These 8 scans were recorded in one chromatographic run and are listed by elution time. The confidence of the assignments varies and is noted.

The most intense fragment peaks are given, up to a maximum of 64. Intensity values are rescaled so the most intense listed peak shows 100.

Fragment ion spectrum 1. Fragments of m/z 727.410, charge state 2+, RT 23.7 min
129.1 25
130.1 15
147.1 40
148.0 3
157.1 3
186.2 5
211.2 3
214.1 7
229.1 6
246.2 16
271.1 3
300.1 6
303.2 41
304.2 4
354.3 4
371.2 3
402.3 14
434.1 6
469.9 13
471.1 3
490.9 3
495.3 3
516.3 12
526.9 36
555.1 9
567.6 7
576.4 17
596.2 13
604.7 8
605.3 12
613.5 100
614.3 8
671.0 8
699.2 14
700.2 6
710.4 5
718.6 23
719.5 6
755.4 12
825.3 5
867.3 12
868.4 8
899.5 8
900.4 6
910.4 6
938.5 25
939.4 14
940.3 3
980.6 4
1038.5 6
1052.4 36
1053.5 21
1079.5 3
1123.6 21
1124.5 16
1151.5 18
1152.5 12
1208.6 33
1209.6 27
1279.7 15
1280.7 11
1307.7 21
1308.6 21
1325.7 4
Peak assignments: {"y13++": 613.5, "y3+": 303.2, "y1+": 147.1, "b11+": 1052.4, "b11++": 526.9, "b13+": 1208.6, "b13+ M+1": 1209.6, "y1-H2O+": 129.1, "b10+": 938.5, "parent-H2O++": 718.6, "b11+ M+1": 1053.5, "b14+ M+1": 1308.6, "a12+": 1123.6, "b14+": 1307.7, "b12+": 1151.5, "b12++": 576.4, "y2+": 246.2, "a14+": 1279.7, "y4+": 402.3, "b7+": 699.2, "b10+ M+1": 939.4, "b10++": 469.9, "y5+": 516.3, "y8+": 755.4, "b12+ M+1": 1152.5, "b9+": 867.3, "y14++": 671.0, "b9+ M+1": 868.4, "y10+": 899.5, "b3+": 300.1, "b9++": 434.1, "a10+": 910.4, "y11-NH3+": 1038.5, "b7+ M+1": 700.2, "a4+": 371.2, "b2-H2O+": 211.2}
Potential peptides: {"LDAVRGSPAANVGVK": "99%"}
Monoisotopic mass: 1452.8049 Da; Bond coverage: 11 of 14; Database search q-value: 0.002; Protein: Transthyretin (TTR, O46375)

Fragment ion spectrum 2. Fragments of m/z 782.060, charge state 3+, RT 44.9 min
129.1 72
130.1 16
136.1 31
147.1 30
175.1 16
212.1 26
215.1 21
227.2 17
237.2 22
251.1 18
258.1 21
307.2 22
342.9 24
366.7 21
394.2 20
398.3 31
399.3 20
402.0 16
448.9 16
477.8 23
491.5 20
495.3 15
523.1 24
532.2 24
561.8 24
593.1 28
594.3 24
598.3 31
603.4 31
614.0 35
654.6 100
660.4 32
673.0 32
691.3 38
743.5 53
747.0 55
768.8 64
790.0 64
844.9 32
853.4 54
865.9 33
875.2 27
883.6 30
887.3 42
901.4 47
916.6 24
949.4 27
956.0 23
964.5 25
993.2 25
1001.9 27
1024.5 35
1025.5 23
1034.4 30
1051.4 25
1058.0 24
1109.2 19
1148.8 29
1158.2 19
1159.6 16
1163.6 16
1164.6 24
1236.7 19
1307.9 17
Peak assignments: {"y12++": 654.6, "y1-H2O+": 129.1, "y15++": 790.0, "y17++": 901.4, "y8+": 887.3, "y9+": 1024.5, "y16++": 865.9, "y5+": 660.4, "b6-NH3+": 598.3, "y1+": 147.1, "y19++": 1001.9, "b2-H2O+": 212.1, "y20++": 1058.0, "y9+ M+1": 1025.5, "y2-H2O+": 258.1}
Potential peptides: {"QTISNAC[Trioxidation]GTIGLIHGVANNREK": "40%"}

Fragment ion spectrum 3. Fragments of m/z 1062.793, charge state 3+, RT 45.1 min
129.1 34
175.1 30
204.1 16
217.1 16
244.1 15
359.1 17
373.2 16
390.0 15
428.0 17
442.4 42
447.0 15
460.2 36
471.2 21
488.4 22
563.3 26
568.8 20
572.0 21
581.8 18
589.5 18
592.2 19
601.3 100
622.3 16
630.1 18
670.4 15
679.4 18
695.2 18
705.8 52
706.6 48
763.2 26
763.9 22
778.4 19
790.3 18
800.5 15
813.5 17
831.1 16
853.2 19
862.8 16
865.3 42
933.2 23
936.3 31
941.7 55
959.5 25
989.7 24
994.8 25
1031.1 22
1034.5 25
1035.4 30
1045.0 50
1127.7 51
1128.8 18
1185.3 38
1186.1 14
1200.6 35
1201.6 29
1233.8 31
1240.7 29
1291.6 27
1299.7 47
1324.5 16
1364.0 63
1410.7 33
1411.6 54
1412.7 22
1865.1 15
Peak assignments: {"y10++": 601.3, "y24++": 1364.0, "y16++": 941.7, "y12+": 1411.6, "b22++ or y20++": 1127.7, "y23++": 1299.7, "y21++": 1185.3, "b5+": 460.2, "y1-H2O+": 129.1, "y4-NH3+": 488.4, "y13++": 763.9, "y12+ M+1": 1412.7, "a8+ or y21+++": 790.3, "y6-H2O+": 813.5, "y3-NH3+": 373.2, "b16++": 831.1, "b2+": 217.1, "y3+": 390.0}
Potential peptides: {"TDSGVETQNSDGNPEEDPLGPN[Deamidated]TYYDRSK": "65%", "TDSGVETQN[Deamidated]SDGNPEEDPLGPNTYYDRSK": "5%"}

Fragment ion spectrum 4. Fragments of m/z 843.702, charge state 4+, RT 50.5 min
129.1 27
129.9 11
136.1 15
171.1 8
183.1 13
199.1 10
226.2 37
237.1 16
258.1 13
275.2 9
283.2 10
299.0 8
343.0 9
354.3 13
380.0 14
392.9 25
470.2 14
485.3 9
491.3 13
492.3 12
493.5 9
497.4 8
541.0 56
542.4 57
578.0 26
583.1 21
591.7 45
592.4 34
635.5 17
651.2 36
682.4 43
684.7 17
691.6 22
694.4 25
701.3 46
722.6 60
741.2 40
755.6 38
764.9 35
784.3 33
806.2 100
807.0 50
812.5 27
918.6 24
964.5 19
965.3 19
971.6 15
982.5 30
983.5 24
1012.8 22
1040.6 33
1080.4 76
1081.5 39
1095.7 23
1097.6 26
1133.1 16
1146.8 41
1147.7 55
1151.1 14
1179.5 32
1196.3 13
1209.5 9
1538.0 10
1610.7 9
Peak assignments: {"b15++": 806.2, "y9+": 1080.4, "b10++": 542.4, "y9++": 541.0, "y6+": 701.3, "b11++": 591.7, "b21++": 1146.8, "b14++": 741.2, "y9+ M+1": 1081.5, "b18+++": 651.2, "b21+++": 764.9, "y7-H3PO4+": 784.3, "b19++": 1040.6, "y10+": 1179.5, "y9-H3PO4+": 982.5, "y1-H2O+": 129.1, "b20++": 1097.6, "y7-H3PO4++": 392.9, "b17++": 918.6, "y19++": 1095.7, "b12++": 635.5, "y2-NH3+": 258.1, "y4+": 491.3, "b4++": 199.1, "b15+": 1610.7, "y2+": 275.2, "b2+": 171.1}
Potential peptides: {"IGPKKPLPDHVSIVEPKDEIVPTT[Phospho]PISEQK": "95%"}
Monoisotopic mass: 3370.7789 Da; Bond coverage: 15 of 29

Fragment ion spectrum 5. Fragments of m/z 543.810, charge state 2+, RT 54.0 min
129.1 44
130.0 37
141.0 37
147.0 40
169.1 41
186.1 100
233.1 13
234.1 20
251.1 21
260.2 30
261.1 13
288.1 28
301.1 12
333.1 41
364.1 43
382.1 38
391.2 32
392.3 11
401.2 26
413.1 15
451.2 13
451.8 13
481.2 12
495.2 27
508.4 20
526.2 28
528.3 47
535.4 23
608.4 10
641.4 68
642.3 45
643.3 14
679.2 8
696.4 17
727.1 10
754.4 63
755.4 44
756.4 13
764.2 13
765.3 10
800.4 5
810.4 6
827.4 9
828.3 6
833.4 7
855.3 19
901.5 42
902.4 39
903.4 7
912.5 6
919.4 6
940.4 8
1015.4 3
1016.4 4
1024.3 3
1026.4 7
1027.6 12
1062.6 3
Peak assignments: {"b2+": 186.1, "y5+": 641.4, "y6+": 754.4, "y4+": 528.3, "y1-H2O+": 129.1, "y7+": 901.5, "b3+": 333.1, "b2-NH3+": 169.1, "y1+": 147.0, "y3+": 391.2, "y2+": 260.2, "y8++": 508.4, "b6+": 696.4, "y7++": 451.2, "y3+ M+1": 392.3, "b7+": 827.4, "b6-NH3+": 679.2, "b8+": 940.4, "b7+ M+1": 828.3, "b7-NH3+": 810.4, "a8+": 912.5, "y8+": 1015.4}
Potential peptides: {"ANFLLHMLK": "99%"}
Monoisotopic mass: 1085.6056 Da; Bond coverage: 8 of 8; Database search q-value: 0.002

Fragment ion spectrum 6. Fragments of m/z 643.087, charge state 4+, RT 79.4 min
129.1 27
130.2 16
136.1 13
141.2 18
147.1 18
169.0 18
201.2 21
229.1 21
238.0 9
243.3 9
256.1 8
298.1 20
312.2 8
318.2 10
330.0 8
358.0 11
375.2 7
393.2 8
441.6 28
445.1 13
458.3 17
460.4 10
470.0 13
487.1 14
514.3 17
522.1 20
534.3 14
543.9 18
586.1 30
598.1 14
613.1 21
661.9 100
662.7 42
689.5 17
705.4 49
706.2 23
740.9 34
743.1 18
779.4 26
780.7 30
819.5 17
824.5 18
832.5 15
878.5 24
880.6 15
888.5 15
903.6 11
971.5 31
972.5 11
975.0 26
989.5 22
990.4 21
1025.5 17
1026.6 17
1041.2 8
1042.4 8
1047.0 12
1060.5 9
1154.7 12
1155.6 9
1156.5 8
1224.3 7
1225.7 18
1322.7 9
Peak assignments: {"y12++": 661.9, "y13++": 705.4, "y14++": 740.9, "b8-H2O+ or y18++": 971.5, "y21+++": 780.7, "y12+++": 441.6, "y1-H2O+": 129.1, "y7+": 779.4, "y8+": 878.5, "b8+": 989.5, "b2+": 229.1, "y5+": 522.1, "y1+": 147.1, "y20+++": 743.1, "y11+": 1225.7, "y9+": 1025.5, "b7+": 888.5, "y10+ or b21++": 1154.7, "y3+": 318.2, "y12+": 1322.7, "y19-H2O++": 1041.2, "y4+": 375.2}
Potential peptides: {"IDLQRDFTVASPAEFVTRFGGNK via the M+1 peak": "99%"}
Monoisotopic mass: 2567.3132 Da; Bond coverage: 15 of 22; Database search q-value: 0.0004

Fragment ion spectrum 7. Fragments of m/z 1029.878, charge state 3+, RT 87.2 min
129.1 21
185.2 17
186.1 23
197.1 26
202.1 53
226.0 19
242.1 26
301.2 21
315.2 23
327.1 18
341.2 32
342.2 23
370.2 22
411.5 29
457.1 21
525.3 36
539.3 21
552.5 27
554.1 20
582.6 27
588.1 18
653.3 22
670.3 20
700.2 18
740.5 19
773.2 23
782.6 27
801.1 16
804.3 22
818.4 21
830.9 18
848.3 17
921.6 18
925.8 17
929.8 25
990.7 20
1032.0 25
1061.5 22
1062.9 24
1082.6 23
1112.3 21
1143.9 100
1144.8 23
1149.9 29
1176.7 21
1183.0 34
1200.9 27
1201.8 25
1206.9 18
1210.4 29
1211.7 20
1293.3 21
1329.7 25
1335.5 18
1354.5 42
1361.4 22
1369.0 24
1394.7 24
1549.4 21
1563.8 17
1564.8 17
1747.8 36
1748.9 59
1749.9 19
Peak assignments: {"y21++": 1143.9, "b2+": 202.1, "y16+": 1747.8, "y4+": 525.3, "y14++": 782.6, "y22++": 1200.9, "y26+++ or y17-H2O++": 929.8, "y10+": 1082.6, "y6+": 653.3, "b4-H2O+": 370.2, "b3+": 301.2, "y1-H2O+": 129.1, "b12+": 1211.7, "y7+": 740.5, "b6+": 588.1, "y14+": 1563.8, "y14+ M+1": 1564.8}
Potential peptides: {"SNVSSLVNPSLLQPSPVWVDQVSAGSYKK via the M+1 peak": "90%"}
Monoisotopic mass: 3085.6084 Da; Bond coverage: 12 of 28; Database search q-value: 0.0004

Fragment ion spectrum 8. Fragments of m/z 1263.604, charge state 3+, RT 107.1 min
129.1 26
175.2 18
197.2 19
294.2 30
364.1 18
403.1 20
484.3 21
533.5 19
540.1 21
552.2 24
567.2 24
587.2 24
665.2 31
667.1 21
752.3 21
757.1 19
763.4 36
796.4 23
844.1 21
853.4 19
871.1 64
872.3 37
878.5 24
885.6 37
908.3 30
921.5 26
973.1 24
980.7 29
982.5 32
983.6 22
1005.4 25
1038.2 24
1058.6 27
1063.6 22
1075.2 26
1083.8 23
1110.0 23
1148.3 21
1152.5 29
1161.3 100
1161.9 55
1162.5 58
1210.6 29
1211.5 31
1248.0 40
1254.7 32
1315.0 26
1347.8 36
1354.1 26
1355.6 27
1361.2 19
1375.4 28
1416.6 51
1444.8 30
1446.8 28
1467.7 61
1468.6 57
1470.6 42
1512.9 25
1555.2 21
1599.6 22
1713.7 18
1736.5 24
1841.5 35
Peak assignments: {"y20++": 1161.3, "b14+": 1467.7, "b14+ M+1": 1468.6, "y15++": 885.6, "y8+": 982.5, "y2+": 294.2, "y10+": 1210.6, "y1-H2O+": 129.1, "y24++": 1354.1, "b21++": 1110.0, "y6+": 796.4, "y8+ M+1": 983.6, "y7+": 853.4}
Potential peptides: {"HGSVEMDDPLSADLPPEEVLSETEIDEGFKNLFK via the M+1 peak": "90%"}
Monoisotopic mass: 3786.7822 Da; Bond coverage: 9 of 33; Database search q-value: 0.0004; Protein: Calpain-1 catalytic subunit (MGC81785, Q6AX93)

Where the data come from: The origin of the sample is Xenopus laevis. Sample conditions: material: egg extract; extract: biotinylated H3.3 N-terminal tail peptide pull-down, streptavidin beads. Enzyme: trypsin. The fragmentation method was HCD, and the measurements were made on Orbitrap Fusion. Fragment masses are of low resolution, good to about 0.5 m/z.